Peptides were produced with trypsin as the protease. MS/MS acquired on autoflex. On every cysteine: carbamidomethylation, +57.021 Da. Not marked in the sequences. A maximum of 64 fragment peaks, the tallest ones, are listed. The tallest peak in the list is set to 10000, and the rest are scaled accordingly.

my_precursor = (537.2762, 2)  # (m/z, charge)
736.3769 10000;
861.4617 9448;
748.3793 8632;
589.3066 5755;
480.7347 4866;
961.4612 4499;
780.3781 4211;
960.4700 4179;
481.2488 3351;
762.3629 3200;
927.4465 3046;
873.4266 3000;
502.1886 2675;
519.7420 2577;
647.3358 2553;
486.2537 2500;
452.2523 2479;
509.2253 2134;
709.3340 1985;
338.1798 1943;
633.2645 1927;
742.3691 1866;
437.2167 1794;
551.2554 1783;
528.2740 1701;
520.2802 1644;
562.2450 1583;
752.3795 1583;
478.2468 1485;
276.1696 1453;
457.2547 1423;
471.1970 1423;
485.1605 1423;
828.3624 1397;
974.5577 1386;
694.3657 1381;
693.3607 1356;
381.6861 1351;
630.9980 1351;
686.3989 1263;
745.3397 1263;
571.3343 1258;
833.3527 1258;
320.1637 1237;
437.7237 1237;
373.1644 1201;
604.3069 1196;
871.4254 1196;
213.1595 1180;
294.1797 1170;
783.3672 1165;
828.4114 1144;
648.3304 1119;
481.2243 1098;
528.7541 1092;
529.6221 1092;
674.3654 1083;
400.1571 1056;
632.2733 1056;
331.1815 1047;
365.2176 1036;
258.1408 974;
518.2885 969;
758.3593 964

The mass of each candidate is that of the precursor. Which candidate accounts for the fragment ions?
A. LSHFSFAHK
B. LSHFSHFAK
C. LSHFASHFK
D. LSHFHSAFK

Selected: D, LSHFHSAFK. Matching b and y ions: 8 for A, 10 for B, 10 for C and 13 for D.

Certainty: 99%
Fragment annotation:
  276.1696 y2-H2O
  294.1797 y2
  338.1798 b3
  365.2176 y3
  381.6861 b7-H2O 2+
  437.2167 y7 2+
  452.2523 y4
  480.7347 y8 2+
  509.2253 int(SHFH)
  528.2740 precursor-H2O 2+
  589.3066 y5
  604.3069 b5-H2O
  709.3340 b6
  736.3769 y6
  752.3795 a7
  762.3629 b7-H2O
  780.3781 b7
  873.4266 y7
  927.4465 b8
  960.4700 y8